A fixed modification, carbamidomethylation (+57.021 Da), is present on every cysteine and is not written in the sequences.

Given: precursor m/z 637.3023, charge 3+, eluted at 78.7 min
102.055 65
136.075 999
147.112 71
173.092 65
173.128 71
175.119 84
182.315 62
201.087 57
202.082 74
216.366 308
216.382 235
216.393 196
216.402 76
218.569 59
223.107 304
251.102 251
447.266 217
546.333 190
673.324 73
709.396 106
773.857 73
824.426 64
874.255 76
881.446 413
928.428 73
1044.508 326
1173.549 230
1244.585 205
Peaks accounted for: imm Y 136.08, y8 881.45, y9 1044.51, a2 223.11, b2 251.10, y10 1173.55, y4 447.27, y11 1244.59, y5 546.33, y6 709.40, y1 175.12, internal SN 202.08, y14 2+ 773.86, y12 2+ 673.32, imm E 102.06, internal TA 173.09, y7 824.43, internal AE 201.09
ID: YSISNTAEYGDYVSGKR (0.99)
PTMs: none | Chemical formula: C83H124N22O30 | Calculated mass: 1908.8854 Da | Mass error: -0.2 ppm | Backbone bonds with an ion: 12 of 16 | Measured neutral mass: 1908.885 Da

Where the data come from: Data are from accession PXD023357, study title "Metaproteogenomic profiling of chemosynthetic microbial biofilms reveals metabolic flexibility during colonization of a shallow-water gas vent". The sample: organism: microbial mat metagenome (Epsilon- and Gammaproteobacteria); material: filamentous microbial biofilm; setting: shallow-water marine gas vent, about 3 m depth; extract: total protein, Laemmli buffer and urea, in-gel trypsin digest; method: label-free nanoLC-MS/MS, C18, Q Exactive HF, data-dependent acquisition. Cleavage enzyme: trypsin.